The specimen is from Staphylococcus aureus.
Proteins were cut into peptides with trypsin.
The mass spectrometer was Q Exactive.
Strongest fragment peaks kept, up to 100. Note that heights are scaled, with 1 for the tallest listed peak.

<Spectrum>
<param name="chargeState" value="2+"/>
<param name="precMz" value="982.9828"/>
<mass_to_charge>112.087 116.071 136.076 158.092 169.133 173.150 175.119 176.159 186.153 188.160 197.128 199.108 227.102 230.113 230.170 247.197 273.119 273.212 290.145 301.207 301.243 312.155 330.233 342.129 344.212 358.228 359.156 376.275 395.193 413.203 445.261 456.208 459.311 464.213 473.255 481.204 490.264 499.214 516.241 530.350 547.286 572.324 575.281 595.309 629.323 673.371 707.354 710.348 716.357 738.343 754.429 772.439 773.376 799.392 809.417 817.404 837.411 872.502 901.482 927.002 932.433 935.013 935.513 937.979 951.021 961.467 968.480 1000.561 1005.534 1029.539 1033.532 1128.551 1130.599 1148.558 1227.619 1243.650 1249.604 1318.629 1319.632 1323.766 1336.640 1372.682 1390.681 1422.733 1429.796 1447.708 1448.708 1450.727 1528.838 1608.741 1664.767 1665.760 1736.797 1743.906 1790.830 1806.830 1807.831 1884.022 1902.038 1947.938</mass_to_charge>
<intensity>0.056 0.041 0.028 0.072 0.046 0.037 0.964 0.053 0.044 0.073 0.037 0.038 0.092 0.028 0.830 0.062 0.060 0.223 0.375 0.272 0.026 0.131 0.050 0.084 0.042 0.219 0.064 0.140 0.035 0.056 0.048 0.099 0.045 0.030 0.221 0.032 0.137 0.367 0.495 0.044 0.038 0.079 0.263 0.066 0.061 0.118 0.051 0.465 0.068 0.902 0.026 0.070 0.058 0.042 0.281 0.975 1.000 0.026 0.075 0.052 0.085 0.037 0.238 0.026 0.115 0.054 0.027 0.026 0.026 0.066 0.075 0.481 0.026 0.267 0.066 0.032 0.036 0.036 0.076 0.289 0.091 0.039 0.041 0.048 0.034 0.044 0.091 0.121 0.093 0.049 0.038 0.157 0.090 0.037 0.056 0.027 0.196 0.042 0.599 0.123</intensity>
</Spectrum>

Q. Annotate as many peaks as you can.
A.
175.119  y1 +R
290.145  y2 +D
516.241  y4 +PE
629.323  y5 +I
716.357  y6 +S
817.404  y7 +T
932.433  y8 +D
1128.551  y10 +PV
1227.619  y11 +V
1390.681  y12 +Y
1447.708  y13 +G
1664.767  y15 +GC[Carbamidomethyl]
301.207  b1 +[TMT6plex]-A
358.228  b2 +G
575.281  b4 +C[Carbamidomethyl]G
738.343  b5 +Y
837.411  b6 +V
1033.532  b8 +PV
1148.558  b9 +D
1249.604  b10 +T
1336.640  b11 +S
1790.830  b15
158.092  y1-NH3
273.119  y2-NH3
499.214  y4-NH3
799.392  y7-H2O
1372.682  y12-H2O
1318.629  b11-H2O
273.212  a1
330.233  a2
490.264  a3
547.286  a4
710.348  a5
809.417  a6
1005.534  a8
169.133  internal-VP-CO
197.128  internal-VP
199.108  internal-PE-CO
227.102  internal-PE
312.155  internal-PVD
342.129  internal-PED
413.203  internal-PVDT
112.087  R-NH3 immonium
136.076  Y immonium
230.170  whole tag

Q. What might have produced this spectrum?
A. [TMT6plex]-AGC[Carbamidomethyl]GYVPVDTSIPEDR
Confidence in the match: 99%

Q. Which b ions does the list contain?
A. b1, b2, b4, b5, b6, b8, b9, b10, b11 and b15.

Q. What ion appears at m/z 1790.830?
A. You are looking at b15 at m/z 1790.830, which corresponds to the first 15 residues (AGCGYVPVDTSIPED), charge 1+.